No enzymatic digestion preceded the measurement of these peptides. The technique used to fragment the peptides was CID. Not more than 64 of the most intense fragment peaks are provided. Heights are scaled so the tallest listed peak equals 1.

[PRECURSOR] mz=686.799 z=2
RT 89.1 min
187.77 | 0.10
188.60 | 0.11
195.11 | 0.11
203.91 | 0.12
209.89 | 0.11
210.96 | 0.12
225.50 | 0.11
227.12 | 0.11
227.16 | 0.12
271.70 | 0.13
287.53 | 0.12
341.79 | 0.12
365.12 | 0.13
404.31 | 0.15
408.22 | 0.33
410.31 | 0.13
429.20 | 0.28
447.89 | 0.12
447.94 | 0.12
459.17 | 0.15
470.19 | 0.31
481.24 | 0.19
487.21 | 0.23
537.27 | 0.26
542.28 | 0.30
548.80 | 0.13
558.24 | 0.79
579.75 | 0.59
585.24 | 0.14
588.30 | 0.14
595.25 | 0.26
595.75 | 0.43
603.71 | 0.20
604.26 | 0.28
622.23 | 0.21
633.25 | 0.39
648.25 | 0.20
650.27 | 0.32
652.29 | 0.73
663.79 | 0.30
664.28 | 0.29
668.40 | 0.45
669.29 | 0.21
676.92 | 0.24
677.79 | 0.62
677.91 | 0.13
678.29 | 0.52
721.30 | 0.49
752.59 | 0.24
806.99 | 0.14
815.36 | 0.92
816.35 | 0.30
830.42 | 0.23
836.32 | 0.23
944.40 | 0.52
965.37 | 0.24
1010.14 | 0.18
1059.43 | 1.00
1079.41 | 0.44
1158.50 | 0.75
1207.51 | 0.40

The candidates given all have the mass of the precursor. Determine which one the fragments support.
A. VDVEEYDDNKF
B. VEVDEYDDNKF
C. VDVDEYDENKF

Choice C (VDVDEYDENKF). b and y ions with a match: 8 for A, 5 for B and 16 for C.

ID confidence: very strong, 99%
Explained peaks: 408.22 = y3; 429.20 = b4; 459.17 = int. DVDE; 487.21 = int. DENK; 537.27 = y4; 558.24 = b5; 579.75 = y9(2+); 595.25 = b10-H2O(2+); 595.75 = b10-NH3(2+); 604.26 = b10(2+); 652.29 = y5; 677.79 = prec-H2O(2+); 678.29 = prec-NH3(2+); 721.30 = b6; 815.36 = y6; 836.32 = b7; 944.40 = y7; 965.37 = b8; 1059.43 = y8; 1079.41 = b9; 1158.50 = y9; 1207.51 = b10